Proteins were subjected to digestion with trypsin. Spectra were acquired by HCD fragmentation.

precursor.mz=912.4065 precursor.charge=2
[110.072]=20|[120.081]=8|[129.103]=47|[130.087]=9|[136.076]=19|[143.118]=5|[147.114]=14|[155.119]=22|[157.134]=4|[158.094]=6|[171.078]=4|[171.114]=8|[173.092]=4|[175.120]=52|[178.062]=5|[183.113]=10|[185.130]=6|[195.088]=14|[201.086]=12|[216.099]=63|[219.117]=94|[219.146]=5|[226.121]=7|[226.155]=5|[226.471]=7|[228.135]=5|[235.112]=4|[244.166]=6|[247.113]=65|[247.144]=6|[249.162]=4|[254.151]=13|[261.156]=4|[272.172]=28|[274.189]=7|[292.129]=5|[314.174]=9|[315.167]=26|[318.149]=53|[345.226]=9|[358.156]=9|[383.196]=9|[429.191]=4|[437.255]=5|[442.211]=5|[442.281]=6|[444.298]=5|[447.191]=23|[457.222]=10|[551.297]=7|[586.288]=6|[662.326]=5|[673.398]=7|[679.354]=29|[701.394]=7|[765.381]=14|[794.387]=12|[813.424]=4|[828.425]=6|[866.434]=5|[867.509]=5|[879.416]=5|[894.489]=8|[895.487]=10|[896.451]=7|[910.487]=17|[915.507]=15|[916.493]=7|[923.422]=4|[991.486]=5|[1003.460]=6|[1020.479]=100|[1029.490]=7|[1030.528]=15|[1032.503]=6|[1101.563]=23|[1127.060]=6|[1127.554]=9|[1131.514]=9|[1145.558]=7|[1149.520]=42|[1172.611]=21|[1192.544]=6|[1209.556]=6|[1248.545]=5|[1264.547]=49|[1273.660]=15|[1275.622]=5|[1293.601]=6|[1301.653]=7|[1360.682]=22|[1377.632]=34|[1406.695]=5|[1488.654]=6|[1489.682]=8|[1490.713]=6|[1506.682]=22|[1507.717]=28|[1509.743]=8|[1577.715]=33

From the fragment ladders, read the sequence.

Converting the precursor at m/z 912.4065 (2+) to neutral mass gives 1822.798 Da.

y ions: C-terminus first, starting mass water plus a proton (19.018):
y1 175.120: +156.102 = R
y2 274.189: +99.069 = V
y3 437.255: +163.066 = Y
y4 551.297: +114.042 = N
y5 679.354: +128.057 = Q
y6 794.387: +115.033 = D
y7 923.422: +129.035 = E
y8 1020.479: +97.057 = P
y9 1149.520: +129.041 = E
y10 1264.547: +115.027 = D
y11 1377.632: +113.085 = L/I
y12 1506.682: +129.050 = E
y13 1577.715: +71.033 = A
The last y ion falls 246.09 short of MH+, which corresponds to a gap, perhaps M(+15.99) + V

b series, reading in from the N-terminus, initial value a proton (1.007):
b2 247.113: +246.106 = a gap, perhaps M(+15.99) + V
b3 318.149: +71.036 = A
b4 447.191: +129.042 = E

What the steps support is [gap 246.106]AELDEPEDQNYVR; they leave the rest open. Each L may be isoleucine.

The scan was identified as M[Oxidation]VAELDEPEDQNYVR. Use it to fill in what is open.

The gap of 246.106 is M[Oxidation]V, calculated 246.104.
Its calculated mass is 1822.804 Da, and the precursor gives 1822.798.

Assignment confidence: near certain
Fragment matches:
1020.479: y8
219.117: a2
247.113: b2
318.149: b3
175.120: y1
1264.547: y10
1149.520: y9
1377.632: y11
1577.715: y13
679.354: y5
447.191: b4
1506.682: y12
136.076: imm. Y
254.151: b3-CH4SO
201.086: int. AE
794.387: y6
183.113: b2-CH4SO
314.174: int. AEL
1131.514: y9-H2O
383.196: b4-CH4SO
171.114: int. VA
551.297: y4
274.189: y2
158.094: y1-NH3
1003.460: y8-NH3
1488.654: y12-H2O
437.255: y3
143.118: int. VA-CO
662.326: y5-NH3
923.422: y7
173.092: int. AE-CO